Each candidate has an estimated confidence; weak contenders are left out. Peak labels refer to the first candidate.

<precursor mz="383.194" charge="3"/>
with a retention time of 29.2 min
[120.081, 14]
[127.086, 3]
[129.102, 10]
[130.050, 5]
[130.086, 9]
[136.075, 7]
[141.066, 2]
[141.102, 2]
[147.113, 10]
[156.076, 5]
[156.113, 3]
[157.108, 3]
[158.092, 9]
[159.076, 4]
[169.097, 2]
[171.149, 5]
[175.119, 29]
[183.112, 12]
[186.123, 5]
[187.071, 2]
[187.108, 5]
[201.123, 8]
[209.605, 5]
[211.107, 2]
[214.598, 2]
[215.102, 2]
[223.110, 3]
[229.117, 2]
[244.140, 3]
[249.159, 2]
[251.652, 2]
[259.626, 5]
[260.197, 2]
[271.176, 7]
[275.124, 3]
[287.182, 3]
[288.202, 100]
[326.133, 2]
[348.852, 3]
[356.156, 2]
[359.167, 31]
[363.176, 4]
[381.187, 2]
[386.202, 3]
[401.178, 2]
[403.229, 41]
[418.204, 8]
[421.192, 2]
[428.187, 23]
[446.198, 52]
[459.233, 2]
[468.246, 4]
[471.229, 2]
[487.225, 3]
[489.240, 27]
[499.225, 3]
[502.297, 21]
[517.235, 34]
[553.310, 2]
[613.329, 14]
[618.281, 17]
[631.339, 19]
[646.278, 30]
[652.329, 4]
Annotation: {"y1 +R": 175.12, "y2 +L": 288.20, "y3 +D": 403.23, "y4 +V": 502.30, "y4^2": 251.65, "y5 +E": 631.34, "b2 +RS": 244.14, "b3 +D": 359.17, "b4 +S": 446.20, "b5 +A": 517.24, "b6 +E": 646.28, "y1-H2O": 157.11, "y1-NH3": 158.09, "y2-NH3": 271.18, "y3-NH3": 386.20, "y5-H2O": 613.33, "b4-H2O": 428.19, "b4-H2O^2": 214.60, "b5-H2O": 499.23, "a4": 418.20, "a5": 489.24, "a6": 618.28, "internal-SA-H2O": 141.07, "internal-SA": 159.08, "internal-VD-CO": 187.11, "internal-EV-CO": 201.12, "internal-EV-H2O": 211.11, "internal-VD": 215.10, "internal-EV": 229.12}
Plausible peptides:
1. RSDSAEVDLR (0.99)
Modifications: none | Cleavages seen: 8 of 9 | Order taken from the database: R1-S2

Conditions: Taxonomy: Marchantia polymorpha. Enzymatic digestion was performed using trypsin. Fragmentation by HCD; spectra measured on Orbitrap Exploris 480.